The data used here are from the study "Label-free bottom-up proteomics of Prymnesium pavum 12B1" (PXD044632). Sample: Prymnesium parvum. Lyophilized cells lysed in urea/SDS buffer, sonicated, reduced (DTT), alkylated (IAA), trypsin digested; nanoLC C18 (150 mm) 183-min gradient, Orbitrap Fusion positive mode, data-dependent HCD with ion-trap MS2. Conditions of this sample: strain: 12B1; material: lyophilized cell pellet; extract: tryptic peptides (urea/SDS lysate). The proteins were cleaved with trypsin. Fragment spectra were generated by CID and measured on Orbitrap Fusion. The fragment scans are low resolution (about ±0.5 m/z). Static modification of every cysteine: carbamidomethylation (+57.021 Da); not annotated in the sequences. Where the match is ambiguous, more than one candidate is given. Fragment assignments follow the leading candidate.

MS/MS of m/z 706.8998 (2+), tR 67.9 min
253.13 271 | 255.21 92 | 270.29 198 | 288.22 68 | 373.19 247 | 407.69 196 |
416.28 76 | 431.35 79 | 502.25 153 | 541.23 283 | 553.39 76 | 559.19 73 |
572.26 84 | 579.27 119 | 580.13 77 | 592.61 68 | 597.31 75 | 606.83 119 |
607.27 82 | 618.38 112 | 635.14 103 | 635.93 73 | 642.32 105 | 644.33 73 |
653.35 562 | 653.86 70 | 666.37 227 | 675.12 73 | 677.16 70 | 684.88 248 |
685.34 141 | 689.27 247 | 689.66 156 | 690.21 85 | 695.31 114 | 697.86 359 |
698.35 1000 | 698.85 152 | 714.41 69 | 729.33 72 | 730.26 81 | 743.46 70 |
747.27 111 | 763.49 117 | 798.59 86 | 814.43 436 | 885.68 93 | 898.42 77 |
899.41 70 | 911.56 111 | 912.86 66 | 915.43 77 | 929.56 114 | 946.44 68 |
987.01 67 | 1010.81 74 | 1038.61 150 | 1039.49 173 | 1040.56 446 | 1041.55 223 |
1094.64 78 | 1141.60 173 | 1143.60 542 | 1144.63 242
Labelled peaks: y3 +TPR 373.19 | y4 +E 502.25 | y6 +VI 714.41 | y10 1143.60 | y10++ 572.26 | b2 +LR 270.29 | b8 911.56 | b9 +E 1040.56 | b10 +T 1141.60 | y2-NH3 255.21 | y5-H2O 597.31 | b2-NH3 253.13 | precursor-H2O++ 698.35 | b9 13C 1041.55 | y10 13C 1144.63
Ranking:
#1 LRPFNAVIETPR [high]
Modifications: none
Calculated mass: 1411.7936 Da
Precursor error: -6.0 ppm
Share of listed intensity explained: 38%
Bonds covered: 5 of 11